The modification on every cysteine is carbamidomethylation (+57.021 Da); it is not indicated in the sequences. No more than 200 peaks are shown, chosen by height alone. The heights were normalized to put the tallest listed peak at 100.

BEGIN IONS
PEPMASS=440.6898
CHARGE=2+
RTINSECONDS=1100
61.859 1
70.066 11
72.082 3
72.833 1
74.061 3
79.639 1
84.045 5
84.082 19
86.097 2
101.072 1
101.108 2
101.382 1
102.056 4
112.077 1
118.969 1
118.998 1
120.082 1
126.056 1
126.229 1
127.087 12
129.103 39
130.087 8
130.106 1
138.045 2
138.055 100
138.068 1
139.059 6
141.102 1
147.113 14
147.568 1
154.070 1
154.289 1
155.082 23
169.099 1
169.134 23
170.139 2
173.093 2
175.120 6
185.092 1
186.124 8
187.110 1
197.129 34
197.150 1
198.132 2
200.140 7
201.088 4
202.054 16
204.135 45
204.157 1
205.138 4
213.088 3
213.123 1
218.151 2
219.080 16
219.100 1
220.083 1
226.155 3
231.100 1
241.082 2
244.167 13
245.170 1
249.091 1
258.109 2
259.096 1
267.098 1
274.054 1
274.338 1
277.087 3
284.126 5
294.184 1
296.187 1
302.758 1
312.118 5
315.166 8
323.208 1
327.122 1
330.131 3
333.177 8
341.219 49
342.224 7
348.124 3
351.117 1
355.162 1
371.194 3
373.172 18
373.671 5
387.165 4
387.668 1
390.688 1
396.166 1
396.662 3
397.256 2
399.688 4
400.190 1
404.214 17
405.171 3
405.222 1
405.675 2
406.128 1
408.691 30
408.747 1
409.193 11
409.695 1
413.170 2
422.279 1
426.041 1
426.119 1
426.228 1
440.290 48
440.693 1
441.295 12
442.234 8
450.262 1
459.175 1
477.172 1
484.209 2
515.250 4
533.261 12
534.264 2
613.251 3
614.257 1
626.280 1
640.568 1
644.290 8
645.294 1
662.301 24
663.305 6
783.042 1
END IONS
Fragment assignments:
m/z 147.11: y1
m/z 204.14: y2
m/z 333.18: y3
m/z 404.21: y4
m/z 533.26: y5
m/z 662.30: y6
m/z 405.17: y7++
m/z 219.08: b2
m/z 348.12: b3
m/z 477.17: b4
m/z 129.10: y1-H2O
m/z 130.09: y1-NH3
m/z 186.12: y2-H2O
m/z 187.11: y2-NH3
m/z 315.17: y3-H2O
m/z 515.25: y5-H2O
m/z 644.29: y6-H2O
m/z 373.17: y7-CH4SO++
m/z 396.17: y7-H2O++
m/z 396.66: y7-NH3++
m/z 155.08: b2-CH4SO
m/z 284.13: b3-CH4SO
m/z 413.17: b4-CH4SO
m/z 613.25: b6-CH4SO
m/z 408.69: parent-CH4SO++
m/z 440.69: parent++
m/z 258.11: int(AEG)
m/z 312.12: int(EEA-H2O)
m/z 330.13: int(EEA)
m/z 406.13: int(M(ox)EE)
m/z 459.18: int(EEAE)
m/z 84.05: Imm-E-H2O
m/z 84.08: Imm-K-NH3
m/z 101.11: Imm-K
m/z 102.06: Imm-E
m/z 130.11: y1-H2O 13C
m/z 205.14: y2 13C
m/z 220.08: b2 13C
m/z 373.67: y7-CH4SO++ 13C
m/z 405.68: y7++ 13C
m/z 409.19: parent-CH4SO++ 13C
m/z 409.70: parent-CH4SO++ 13C2
m/z 534.26: y5 13C
m/z 614.26: b6-CH4SO 13C
m/z 645.29: y6-H2O 13C
m/z 663.31: y6 13C
Proposed sequence: AM(ox)EEAEGK (confident, 99%)
Mods: oxidation on M2
Calculated mass: 879.3644 Da
Backbone bonds with an ion: 7 of 7
Protein: GEO10187p1 (Dmel\CG14483, Q4QPR8)
Position in protein: 72-79
Observed mass: 879.365 Da

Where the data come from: Biological source: Drosophila melanogaster. Experimental condition: material: flight muscle. The protease used was trypsin. Run on Q Exactive HF, fragmented with HCD.